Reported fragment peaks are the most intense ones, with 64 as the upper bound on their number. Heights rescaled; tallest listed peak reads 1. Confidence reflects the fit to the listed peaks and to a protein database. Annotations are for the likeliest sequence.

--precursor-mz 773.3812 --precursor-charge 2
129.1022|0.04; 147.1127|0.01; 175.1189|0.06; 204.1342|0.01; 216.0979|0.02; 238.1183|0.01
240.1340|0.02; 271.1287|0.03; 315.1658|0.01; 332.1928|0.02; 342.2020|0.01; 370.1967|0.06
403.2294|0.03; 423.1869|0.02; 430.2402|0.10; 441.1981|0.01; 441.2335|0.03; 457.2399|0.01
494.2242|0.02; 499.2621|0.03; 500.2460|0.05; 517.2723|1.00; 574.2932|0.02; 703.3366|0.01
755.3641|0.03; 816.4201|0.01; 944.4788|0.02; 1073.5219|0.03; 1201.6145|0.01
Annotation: 175.1189: y(1) +R; 517.2723: y(4) +LND; 574.2932: y(5) +G; 703.3366: y(6) +Q(deam); 816.4201: y(7) +L; 944.4788: y(8) +Q; 1073.5219: y(9) +E; 1201.6145: y(10) +K; 216.0979: b(2) +TN; 499.2621: y(4)-H2O; 500.2460: y(4)-NH3
Peptide call: TNEKEQLQ(deam)GLNDR 98%
Modified residues: deamidation on Q8
Elemental formula: C62H104N20O26
Calculated monoisotopic mass: 1544.7431 Da
Mass error: +3.1 ppm
Protein's organism: Homo sapiens
Neutral mass: 1544.748 Da

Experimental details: The sample comes from Homo sapiens. The sample: clinical group: histologically normal; time: adult; material: frontal cortex; extract: basic reversed-phase peptide fractionation; method: basic reversed-phase fractionation, LTQ Orbitrap Elite; fraction: 06. Protease: trypsin. Fragmentation used: HCD.